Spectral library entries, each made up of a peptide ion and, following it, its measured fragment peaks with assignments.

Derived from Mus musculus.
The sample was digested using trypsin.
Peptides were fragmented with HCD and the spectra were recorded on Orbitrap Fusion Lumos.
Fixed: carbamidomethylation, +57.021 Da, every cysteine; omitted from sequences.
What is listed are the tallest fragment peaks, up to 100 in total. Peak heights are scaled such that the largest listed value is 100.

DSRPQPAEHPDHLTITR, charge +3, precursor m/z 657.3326
  110.071 28 = immonium H
  129.102 24
  130.086 7
  136.076 4
  147.113 15
  155.081 3
  175.119 10 = y1
  204.135 9
  240.098 3
  240.134 3
  258.145 3
  262.140 3
  264.151 4
  274.093 5
  283.176 6
  301.187 68
  310.175 6
  327.131 3
  329.157 10
  350.146 4 = HPD internal
  353.182 4
  359.168 5 = b3
  370.724 9 = y6 2+
  398.203 3
  415.231 3
  428.239 3 = y7 2+
  442.242 4
  452.225 3
  455.224 3
  467.758 11 = y8-H2O 2+
  472.251 6
  476.764 38 = y8 2+
  490.298 13 = y4
  495.742 7
  509.738 16 = b9 2+
  527.293 15
  536.289 6 = y9-H2O 2+
  545.293 11 = y9 2+
  555.325 5
  558.265 5 = b10 2+
  584.275 9 = b5
  601.297 5 = y10-NH3 2+
  602.297 5
  603.383 11 = y5
  608.309 4
  612.348 4
  615.779 12 = b11 2+
  618.990 37 = y16 3+
  634.353 3
  647.852 10
  648.347 18
  651.327 8 = parent-H2O 3+
  651.663 12 = parent-NH3 3+
  670.312 4
  684.310 3 = b12 2+
  684.425 4
  684.809 4 = b12 2+ isotope
  693.404 6
  693.860 5 = y12 2+
  711.417 10
  712.417 16
  740.441 26 = y6
  740.850 3 = b13 2+
  750.328 3
  752.371 6 = b7
  757.386 3
  766.388 6
  782.371 3 = b14-H2O 2+
  806.415 6 = y14 2+
  806.912 7 = y14 2+ isotope
  813.467 4
  821.365 5
  822.396 10
  840.460 8
  841.460 18
  853.417 6 = a8
  855.470 7 = y7
  857.914 14
  875.468 5 = y15-H2O 2+
  881.410 41 = b8
  897.480 6
  898.480 11
  903.443 7
  907.451 3
  915.506 5
  952.519 45 = y8
  983.533 5
  984.534 16
  990.474 7 = a9
  994.496 3
  995.499 5
  1011.521 27
  1012.524 100
  1018.470 31 = b9
  1026.539 4
  1097.445 4
  1117.508 3
  1166.606 11
  1184.623 8
  1230.550 4 = b11
Assignment confidence: very high

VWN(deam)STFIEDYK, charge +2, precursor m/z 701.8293
  110.071 24
  120.081 53 = immonium F
  127.087 49
  129.102 44 = y1-H2O
  130.065 14
  130.086 25 = y1-NH3
  132.081 11
  136.076 39 = immonium Y
  143.118 28
  147.113 45 = y1
  159.092 37 = immonium W
  171.113 44
  171.149 13
  177.102 11
  183.149 32
  185.165 17
  187.087 24
  204.134 35
  211.144 28
  213.160 13
  215.139 10
  225.160 19
  233.165 15
  237.123 13
  245.128 19
  248.160 44
  253.130 12
  258.090 16
  258.160 36 = a2
  261.160 10
  262.140 33
  265.118 10
  270.181 92
  274.118 15
  283.141 14
  286.155 25 = b2
  293.113 18
  302.114 12
  310.176 50 = y2
  319.161 26
  325.187 15
  328.166 13
  356.160 9
  358.212 13
  361.245 22
  369.193 10
  369.250 22
  375.224 20
  383.265 9
  387.204 9
  392.182 9
  401.181 9 = b3
  425.203 15 = y3
  441.250 17
  444.255 32
  448.205 10
  454.304 11
  469.244 14
  551.358 12
  554.246 16 = y4
  561.304 23
  566.760 11
  571.381 48
  572.801 9
  576.260 10
  601.304 14
  616.295 32
  648.335 69
  648.407 64
  658.839 13
  660.277 9
  667.329 17 = y5
  685.424 51
  699.796 11
  706.436 12
  708.801 85
  713.318 9
  761.419 100
  770.344 21
  782.335 11
  787.383 19
  810.845 11
  814.403 18 = y6
  816.498 49
  874.505 34
  887.503 14
  915.447 11 = y7
  917.417 19
  934.454 34
  944.465 10
  1002.480 29 = y8
  1003.546 9
  1098.440 10
  1117.501 66 = y9
  1144.589 23
  1159.509 11
  1213.456 13
  1231.579 19
  1252.571 20
  1303.577 13 = y10
Assignment confidence: very high

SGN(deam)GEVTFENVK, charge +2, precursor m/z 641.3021
  110.071 6
  117.066 8 = a2
  120.081 4 = immonium F
  127.050 5 = b2-H2O
  129.102 17 = y1-H2O
  130.086 8 = y1-NH3
  136.076 8
  145.061 34 = b2
  147.113 23 = y1
  159.092 5
  173.056 10 = GN(deam) internal
  173.128 4 = VT-CO internal
  175.119 5
  187.071 5 = GE internal
  199.181 7
  201.123 6 = VT internal
  207.113 6
  221.128 4 = TF-CO internal
  226.119 7
  227.103 4
  227.175 3
  230.077 6 = GN(deam)G internal
  234.145 11
  244.093 4 = EN internal
  244.166 6
  246.181 6 = y2
  249.123 4 = TF internal
  253.166 10
  256.093 4
  260.088 4 = b3
  270.193 5
  274.103 5
  284.088 4 = N(deam)GE-H2O internal
  291.166 13
  299.098 3 = b4-H2O
  302.098 27 = N(deam)GE internal
  313.114 5
  317.109 5 = b4
  333.193 4
  341.109 6
  343.196 3 = y3-NH3
  355.161 7
  359.119 6 = GN(deam)GE internal
  360.224 17 = y3
  369.262 4
  373.172 5
  382.136 4
  391.162 7 = FEN internal
  400.146 5
  401.167 4 = N(deam)GEV internal
  410.130 6
  415.164 3
  418.156 4 = a5
  428.141 16 = b5-H2O
  439.741 3
  446.151 12 = b5
  454.228 3
  461.271 9
  471.256 4 = y4-H2O
  472.240 11 = y4-NH3
  489.266 17 = y4
  492.209 7 = TFEN internal
  500.197 3
  517.225 4 = a6
  527.210 4 = b6-H2O
  537.312 4
  544.286 4
  545.218 4 = b6
  559.286 3
  589.281 6
  591.276 10
  595.356 15
  611.316 5
  632.301 4 = parent-H2O 2+
  632.356 11
  636.335 35 = y5
  687.367 11
  690.334 6
  694.349 4
  737.382 100 = y6
  818.444 3 = y7-H2O
  821.450 9
  836.451 57 = y7
  864.386 4
  878.472 12
  913.461 9
  925.447 5
  948.428 4
  963.563 9
  965.498 18 = y8
  991.554 8
  1012.533 4
  1022.514 14 = y9
  1048.580 10
  1054.486 4
  1107.625 4
  1135.616 6
  1137.540 10 = y10
  1145.483 3
  1153.630 4
Assignment confidence: very high

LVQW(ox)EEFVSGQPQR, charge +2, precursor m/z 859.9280
  110.071 32
  112.087 11 = immonium R-NH3
  120.081 33 = immonium F
  129.102 40
  130.086 14
  136.076 21
  143.118 9
  147.113 32
  157.133 10
  171.113 12
  175.119 46 = y1
  183.112 9
  183.149 14
  185.128 10
  185.165 27 = a2
  191.118 17
  200.139 76
  201.123 17
  203.066 10
  211.144 14
  212.103 11
  212.139 12
  213.160 22 = b2
  219.113 30
  226.118 10
  228.134 63
  229.118 10
  231.061 21
  242.149 10
  245.112 12
  246.090 27
  255.145 100
  256.165 15
  258.090 19
  258.145 10
  272.173 23
  284.197 10
  288.203 13
  298.139 11
  307.143 49
  314.114 14
  318.181 42
  341.218 18 = b3
  342.201 9
  345.158 29
  371.175 13
  388.100 26
  389.217 23
  400.231 26 = y3
  420.227 18
  442.210 10
  443.156 9
  473.187 10
  499.266 83
  501.183 26
  502.270 47
  516.293 52
  572.219 20
  585.310 10 = y5
  615.359 10
  643.255 14
  672.342 55 = b5
  689.367 10
  710.408 44
  744.844 10 = y12-H2O 2+
  745.915 22
  766.458 11
  771.412 23 = y7
  812.357 10
  842.357 10
  842.442 20
  843.418 99
  851.945 13
  918.479 26 = y8
  955.826 10
  956.160 24
  956.495 10
  1001.847 11
  1038.995 9
  1044.548 12
  1047.519 36 = b8
  1071.604 10
  1088.596 10
  1162.635 13
  1164.639 12
  1176.565 36 = y10
  1216.600 34
  1298.725 19
  1320.708 12
  1329.677 10
  1360.631 19 = y11-H2O
  1376.731 14
  1377.736 67
  1378.635 27 = y11
  1378.769 11
  1382.813 9
  1383.817 15
  1400.716 12
  1411.810 28
  1490.827 38
Assignment confidence: high